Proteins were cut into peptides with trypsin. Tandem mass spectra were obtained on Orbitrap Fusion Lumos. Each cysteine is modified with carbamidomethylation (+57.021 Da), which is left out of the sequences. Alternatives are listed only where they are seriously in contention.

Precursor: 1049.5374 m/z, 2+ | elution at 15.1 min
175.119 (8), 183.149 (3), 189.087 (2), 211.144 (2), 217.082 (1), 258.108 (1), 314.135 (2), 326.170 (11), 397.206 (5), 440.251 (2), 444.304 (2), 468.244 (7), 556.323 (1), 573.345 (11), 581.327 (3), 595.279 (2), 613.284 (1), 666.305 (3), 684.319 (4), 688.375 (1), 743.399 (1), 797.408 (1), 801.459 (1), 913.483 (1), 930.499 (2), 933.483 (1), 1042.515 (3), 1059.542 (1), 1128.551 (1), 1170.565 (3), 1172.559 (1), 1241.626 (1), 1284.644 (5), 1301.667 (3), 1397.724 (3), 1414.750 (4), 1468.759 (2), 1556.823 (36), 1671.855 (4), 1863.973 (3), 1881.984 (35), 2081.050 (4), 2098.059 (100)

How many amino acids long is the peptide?
Its length is 18 residues.

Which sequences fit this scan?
{"SEPLDAAIIEEELDELRR": "99%"}

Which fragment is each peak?
175.12 → y1
444.30 → y3
573.35 → y4
688.38 → y5
801.46 → y6
930.50 → y7
1059.54 → y8
1301.67 → y10
1414.75 → y11
743.40 → y12^2
1556.82 → y13
1671.86 → y14
1881.98 → y16
217.08 → b2
314.14 → b3
613.28 → b6
684.32 → b7
797.41 → b8
556.32 → y4-17
1042.52 → y8-17
1170.57 → y9-18
1284.64 → y10-17
1397.72 → y11-17
1468.76 → y12-17
1863.97 → y16-18
666.31 → b7-18
189.09 → a2
2098.06 → precursor
183.15 → internal PL-28
211.14 → internal PL
258.11 → internal DAA
326.17 → internal PLD
397.21 → internal PLDA
468.24 → internal PLDAA
581.33 → internal PLDAAI

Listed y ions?
y1, y3, y4, y5, y6, y7, y8, y10, y11, y12, y13, y14 and y16.

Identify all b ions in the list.
b2, b3, b6, b7 and b8.

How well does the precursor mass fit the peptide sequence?
Against the calculated m/z of 1049.5368, the error is +0.6 ppm.

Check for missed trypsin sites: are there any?
The missed-cleavage count is 1, with no cut after R17.